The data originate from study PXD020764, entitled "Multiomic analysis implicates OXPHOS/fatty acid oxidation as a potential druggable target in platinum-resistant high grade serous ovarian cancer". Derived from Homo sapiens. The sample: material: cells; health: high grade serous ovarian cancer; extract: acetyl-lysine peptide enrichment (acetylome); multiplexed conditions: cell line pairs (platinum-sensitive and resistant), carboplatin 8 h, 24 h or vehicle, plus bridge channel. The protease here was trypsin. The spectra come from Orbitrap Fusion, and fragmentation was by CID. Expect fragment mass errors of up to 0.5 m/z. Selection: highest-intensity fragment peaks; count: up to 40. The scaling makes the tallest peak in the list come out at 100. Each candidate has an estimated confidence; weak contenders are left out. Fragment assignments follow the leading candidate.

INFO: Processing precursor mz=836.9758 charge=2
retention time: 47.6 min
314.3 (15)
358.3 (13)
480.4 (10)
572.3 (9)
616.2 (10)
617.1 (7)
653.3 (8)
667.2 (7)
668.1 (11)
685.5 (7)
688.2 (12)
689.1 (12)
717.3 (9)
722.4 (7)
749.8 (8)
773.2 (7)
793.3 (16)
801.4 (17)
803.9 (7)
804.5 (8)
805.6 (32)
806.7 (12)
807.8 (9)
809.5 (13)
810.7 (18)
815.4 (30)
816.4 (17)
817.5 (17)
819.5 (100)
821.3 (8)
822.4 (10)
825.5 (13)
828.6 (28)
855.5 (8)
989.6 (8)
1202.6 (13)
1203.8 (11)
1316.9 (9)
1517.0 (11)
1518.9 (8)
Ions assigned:
- 616.2: y6
- 717.3: y7 +T
- 1202.6: y11
- 358.3: b1 +(tmt)-Q
- 572.3: b3 +IT
- 685.5: b4 +L
- 855.5: b5 +K(ac)
- 801.4: y8-NH3
- 667.2: b4-H2O
- 1203.8: y11 13C
Top candidate: (tmt)-QITLK(ac)TTPASGER
Estimated confidence: secure
PTMs: a TMT 6/10/11-plex tag on the N-terminus and acetylation on K5 | Formula: C69[13C]4H126N19[15N]O24 | Theoretical neutral mass: 1671.9358 Da | Error: +0.7 ppm | Matched intensity: 18% | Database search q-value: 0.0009 | Organism: Homo sapiens | Order not fixed by the main ion series: P8-R13